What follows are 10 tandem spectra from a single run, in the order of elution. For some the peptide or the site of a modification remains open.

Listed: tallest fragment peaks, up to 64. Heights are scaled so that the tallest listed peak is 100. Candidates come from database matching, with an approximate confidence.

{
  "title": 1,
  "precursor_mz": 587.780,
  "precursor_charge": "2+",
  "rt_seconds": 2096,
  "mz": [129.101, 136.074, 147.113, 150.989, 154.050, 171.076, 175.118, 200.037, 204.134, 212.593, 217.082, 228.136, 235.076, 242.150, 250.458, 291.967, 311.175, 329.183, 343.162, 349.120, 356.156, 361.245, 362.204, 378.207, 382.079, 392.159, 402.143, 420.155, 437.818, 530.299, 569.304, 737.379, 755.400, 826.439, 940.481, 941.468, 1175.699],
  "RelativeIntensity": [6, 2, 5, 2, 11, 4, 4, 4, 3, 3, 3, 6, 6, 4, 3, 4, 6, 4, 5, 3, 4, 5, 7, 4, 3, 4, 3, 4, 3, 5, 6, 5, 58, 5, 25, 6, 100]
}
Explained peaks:
147.113  y1+
204.134  y2+
362.204  y4+
530.299  y6+
755.400  y9+
378.207  y9++
826.439  y10+
940.481  y12+
235.076  b2+
349.120  b4+
420.155  b5+
129.101  y1-H2O+
569.304  y7-H2O+
171.076  b2-CH4SO+
356.156  b5-CH4SO+
402.143  b5-H2O+
392.159  a5+
Plausible peptides:
1. SM[Oxidation]GGAPAGPAGTGK	0.99

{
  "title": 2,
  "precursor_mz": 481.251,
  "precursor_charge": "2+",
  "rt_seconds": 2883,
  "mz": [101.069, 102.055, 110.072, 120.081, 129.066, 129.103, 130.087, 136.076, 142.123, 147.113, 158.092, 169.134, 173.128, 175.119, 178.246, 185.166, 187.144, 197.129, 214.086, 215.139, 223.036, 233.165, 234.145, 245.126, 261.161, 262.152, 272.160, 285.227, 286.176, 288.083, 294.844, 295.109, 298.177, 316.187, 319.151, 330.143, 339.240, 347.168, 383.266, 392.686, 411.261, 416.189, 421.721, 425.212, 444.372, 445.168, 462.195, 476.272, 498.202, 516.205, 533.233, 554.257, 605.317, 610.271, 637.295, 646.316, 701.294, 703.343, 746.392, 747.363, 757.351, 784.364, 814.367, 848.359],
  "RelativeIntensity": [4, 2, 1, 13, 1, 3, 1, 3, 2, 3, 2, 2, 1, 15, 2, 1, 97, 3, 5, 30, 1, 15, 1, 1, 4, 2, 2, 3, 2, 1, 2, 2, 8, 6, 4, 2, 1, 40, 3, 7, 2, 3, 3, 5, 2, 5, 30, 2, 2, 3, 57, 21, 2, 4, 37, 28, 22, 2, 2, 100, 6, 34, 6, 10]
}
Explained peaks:
175.119  y1+
347.168  y3+
462.195  y4+
533.233  y5+
646.316  y6+
747.363  y7+
215.139  b2+
316.187  b3+
158.092  y1-NH3+
330.143  y3-NH3+
445.168  y4-NH3+
516.205  y5-NH3+
421.721  y8-H2O++
197.129  b2-H2O+
298.177  b3-H2O+
411.261  b4-H2O+
187.144  a2+
286.176  int TLA
288.083  int N[Deamidated]GD
Plausible peptides:
1. TLTLAN[Deamidated]GDR	0.99

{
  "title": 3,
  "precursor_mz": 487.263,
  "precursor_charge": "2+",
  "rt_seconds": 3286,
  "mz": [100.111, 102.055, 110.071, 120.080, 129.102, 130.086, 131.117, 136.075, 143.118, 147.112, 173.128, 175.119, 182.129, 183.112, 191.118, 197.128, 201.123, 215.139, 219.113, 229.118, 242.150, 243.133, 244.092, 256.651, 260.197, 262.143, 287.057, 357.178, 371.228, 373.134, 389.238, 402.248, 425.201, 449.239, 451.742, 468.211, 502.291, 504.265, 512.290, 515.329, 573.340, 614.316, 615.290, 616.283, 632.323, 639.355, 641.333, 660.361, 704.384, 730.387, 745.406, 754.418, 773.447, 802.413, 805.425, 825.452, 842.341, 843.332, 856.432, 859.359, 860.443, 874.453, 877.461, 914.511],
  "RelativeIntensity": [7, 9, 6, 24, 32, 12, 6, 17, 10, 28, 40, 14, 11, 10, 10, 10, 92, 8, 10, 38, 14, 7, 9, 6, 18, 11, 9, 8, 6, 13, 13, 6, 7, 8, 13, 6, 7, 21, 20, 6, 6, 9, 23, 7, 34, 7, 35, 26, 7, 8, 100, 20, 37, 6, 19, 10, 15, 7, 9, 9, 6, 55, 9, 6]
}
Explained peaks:
147.112  y1+
260.197  y2+
504.265  y4+
632.323  y5+
745.406  y6+
229.118  b2+
129.102  y1-H2O+
130.086  y1-NH3+
614.316  y5-H2O+
201.123  a2+
373.134  int QED
102.055  immonium E
Plausible peptides:
1. DLLQEDLK	0.90

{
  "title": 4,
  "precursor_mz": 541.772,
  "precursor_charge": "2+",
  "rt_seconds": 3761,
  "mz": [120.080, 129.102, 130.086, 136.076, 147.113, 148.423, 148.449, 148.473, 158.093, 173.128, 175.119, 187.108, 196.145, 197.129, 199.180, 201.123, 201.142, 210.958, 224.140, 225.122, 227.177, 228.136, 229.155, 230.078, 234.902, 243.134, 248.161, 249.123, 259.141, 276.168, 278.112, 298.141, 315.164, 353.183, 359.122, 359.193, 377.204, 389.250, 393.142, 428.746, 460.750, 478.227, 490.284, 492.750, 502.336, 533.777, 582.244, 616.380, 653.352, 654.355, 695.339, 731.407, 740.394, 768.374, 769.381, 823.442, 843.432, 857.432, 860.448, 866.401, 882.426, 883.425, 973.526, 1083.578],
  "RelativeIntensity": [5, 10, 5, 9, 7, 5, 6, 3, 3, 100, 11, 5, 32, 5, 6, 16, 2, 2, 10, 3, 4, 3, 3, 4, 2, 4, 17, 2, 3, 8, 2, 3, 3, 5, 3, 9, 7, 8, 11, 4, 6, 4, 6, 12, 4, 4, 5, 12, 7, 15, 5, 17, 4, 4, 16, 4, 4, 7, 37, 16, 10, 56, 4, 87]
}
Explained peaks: no assignments
Plausible peptides: unassigned

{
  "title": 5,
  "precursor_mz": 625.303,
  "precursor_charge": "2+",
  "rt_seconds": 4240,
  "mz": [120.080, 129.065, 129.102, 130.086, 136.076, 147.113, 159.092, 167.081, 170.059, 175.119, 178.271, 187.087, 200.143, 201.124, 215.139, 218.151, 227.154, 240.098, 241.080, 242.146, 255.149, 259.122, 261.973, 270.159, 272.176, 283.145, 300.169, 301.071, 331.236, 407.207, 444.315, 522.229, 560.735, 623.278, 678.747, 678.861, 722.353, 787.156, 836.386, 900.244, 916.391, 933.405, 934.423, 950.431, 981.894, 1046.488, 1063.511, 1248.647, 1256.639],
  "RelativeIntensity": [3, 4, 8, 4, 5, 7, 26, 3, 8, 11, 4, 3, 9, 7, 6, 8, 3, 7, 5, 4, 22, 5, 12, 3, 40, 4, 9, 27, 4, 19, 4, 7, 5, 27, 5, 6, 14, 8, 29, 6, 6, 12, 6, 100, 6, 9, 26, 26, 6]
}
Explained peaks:
175.119  y1+
522.229  y4+
623.278  y5+
722.353  y6+
836.386  y7+
950.431  y8+
1063.511  y9+
300.169  b2+
933.405  y8-NH3+
1046.488  y9-NH3+
272.176  a2+
201.124  int VT
159.092  immonium W
Plausible peptides:
1. WLNNVTD[Methyl]AM[Oxidation]R	0.80
2. WLNNVTDAM[Oxidation]R[Methyl]	0.05
Localization is not certain.

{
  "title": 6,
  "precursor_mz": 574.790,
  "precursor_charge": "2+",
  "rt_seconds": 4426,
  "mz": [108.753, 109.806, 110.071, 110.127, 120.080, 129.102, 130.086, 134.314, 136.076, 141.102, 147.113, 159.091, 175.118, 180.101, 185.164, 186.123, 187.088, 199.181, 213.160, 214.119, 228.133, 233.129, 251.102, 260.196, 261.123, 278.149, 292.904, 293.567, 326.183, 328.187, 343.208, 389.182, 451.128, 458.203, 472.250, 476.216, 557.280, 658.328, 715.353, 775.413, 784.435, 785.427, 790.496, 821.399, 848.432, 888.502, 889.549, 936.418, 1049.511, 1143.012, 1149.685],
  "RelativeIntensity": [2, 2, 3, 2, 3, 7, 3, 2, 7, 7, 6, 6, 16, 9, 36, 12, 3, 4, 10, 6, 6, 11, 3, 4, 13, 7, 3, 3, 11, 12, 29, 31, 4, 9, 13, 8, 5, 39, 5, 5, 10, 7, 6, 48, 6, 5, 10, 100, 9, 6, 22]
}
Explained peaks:
343.208  y3+
472.250  y4+
658.328  y5+
821.399  y6+
936.418  y7+
1049.511  y8+
213.160  b2+
328.187  b3+
326.183  y3-NH3+
185.164  a2+
136.076  immonium Y
159.091  immonium W
Plausible peptides:
1. VLDYWEPGR[Methyl]	0.35
2. VLDYWE[Methyl]PGR	0.10
Localization is not certain.

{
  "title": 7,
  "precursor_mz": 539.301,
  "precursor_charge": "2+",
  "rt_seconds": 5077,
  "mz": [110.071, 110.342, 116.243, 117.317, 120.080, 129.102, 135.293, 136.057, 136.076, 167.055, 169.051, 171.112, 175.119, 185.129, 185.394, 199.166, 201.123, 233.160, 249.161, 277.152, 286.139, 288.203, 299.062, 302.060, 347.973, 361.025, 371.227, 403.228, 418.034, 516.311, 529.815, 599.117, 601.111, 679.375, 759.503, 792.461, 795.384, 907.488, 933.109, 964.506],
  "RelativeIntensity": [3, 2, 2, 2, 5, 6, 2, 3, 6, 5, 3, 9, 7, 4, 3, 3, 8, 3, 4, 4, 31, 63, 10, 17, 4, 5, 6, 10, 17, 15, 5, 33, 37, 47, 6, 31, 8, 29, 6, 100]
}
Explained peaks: no assignments
Plausible peptides: not identified

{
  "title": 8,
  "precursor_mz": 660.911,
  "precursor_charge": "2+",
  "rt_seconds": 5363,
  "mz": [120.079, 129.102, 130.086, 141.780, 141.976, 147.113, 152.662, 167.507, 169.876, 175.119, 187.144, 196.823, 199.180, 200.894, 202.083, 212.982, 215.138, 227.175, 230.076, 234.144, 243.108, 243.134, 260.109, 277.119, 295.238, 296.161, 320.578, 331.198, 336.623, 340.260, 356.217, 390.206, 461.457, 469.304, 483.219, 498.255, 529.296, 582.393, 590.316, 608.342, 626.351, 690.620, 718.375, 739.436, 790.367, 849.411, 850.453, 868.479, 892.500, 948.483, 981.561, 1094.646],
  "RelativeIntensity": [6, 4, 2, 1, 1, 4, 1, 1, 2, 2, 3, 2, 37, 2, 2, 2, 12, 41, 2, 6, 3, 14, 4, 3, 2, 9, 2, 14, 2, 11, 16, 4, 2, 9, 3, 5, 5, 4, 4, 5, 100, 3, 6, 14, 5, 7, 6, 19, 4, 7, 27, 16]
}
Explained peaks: no assignments
Plausible peptides: no peptide assigned

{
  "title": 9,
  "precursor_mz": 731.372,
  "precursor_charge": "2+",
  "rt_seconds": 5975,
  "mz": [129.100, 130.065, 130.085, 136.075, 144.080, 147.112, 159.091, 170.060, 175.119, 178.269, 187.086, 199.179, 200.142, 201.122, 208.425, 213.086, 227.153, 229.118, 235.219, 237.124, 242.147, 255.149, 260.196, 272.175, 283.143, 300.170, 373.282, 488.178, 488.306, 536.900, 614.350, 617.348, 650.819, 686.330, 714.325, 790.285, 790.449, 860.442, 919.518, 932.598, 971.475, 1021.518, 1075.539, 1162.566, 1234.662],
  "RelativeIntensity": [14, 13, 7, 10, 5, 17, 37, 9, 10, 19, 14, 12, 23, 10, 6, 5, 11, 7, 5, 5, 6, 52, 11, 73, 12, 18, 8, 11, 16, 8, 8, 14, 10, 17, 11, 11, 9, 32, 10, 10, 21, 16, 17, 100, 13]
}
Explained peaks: no assignments
Plausible peptides: unidentified

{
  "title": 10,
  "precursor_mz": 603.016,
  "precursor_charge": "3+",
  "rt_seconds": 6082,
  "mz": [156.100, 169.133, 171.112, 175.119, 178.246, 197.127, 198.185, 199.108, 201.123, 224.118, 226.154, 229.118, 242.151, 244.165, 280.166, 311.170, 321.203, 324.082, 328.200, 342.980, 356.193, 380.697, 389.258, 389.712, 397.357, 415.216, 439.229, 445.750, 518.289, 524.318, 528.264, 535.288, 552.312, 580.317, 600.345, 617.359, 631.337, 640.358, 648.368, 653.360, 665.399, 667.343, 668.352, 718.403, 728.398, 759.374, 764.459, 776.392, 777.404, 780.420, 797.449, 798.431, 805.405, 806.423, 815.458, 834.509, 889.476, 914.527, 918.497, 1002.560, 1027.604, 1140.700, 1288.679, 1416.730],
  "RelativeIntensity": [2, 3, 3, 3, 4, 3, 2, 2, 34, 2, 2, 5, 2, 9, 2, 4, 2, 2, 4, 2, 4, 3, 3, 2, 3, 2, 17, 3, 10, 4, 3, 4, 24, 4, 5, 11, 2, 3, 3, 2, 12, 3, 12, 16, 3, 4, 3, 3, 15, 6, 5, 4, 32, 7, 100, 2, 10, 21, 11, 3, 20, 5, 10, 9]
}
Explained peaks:
175.119  y1+
518.289  y4+
617.359  y5+
718.403  y6+
815.458  y7+
914.527  y8+
1027.604  y9+
1140.700  y10+
229.118  b2+
667.343  b6+
780.420  b7+
600.345  y5-NH3+
797.449  y7-H2O+
798.431  y7-NH3+
201.123  a2+
169.133  int PV-CO
171.112  int PT-CO
197.127  int PV
199.108  int PT
242.151  int QI
311.170  int PVN
356.193  int NQI
439.229  int PVNQ
552.312  int PVNQI
665.399  int PVNQII
Plausible peptides:
1. DIPVNQIIVPTVE[Methyl]TVR	0.85

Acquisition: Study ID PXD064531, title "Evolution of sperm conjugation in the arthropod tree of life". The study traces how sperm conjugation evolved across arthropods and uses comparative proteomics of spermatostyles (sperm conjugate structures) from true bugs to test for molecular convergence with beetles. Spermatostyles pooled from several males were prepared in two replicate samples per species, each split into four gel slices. Spermatostyles microdissected from seminal vesicles, sperm removed, solubilised in Laemmli buffer, separated by SDS-PAGE into 4 slices, in-gel trypsin digestion; nanoLC C18 90 min gradient on Orbitrap Fusion Lumos, data-dependent top-20 CID MS/MS. Experimental condition: organism: Lepyronia quadrangularis; material: spermatostyles (pooled from several males); extract: SDS-PAGE gel slice, in-gel tryptic digest; fraction: gel slice 1. The peptides come from proteins digested with trypsin. Instrument = Orbitrap Fusion Lumos.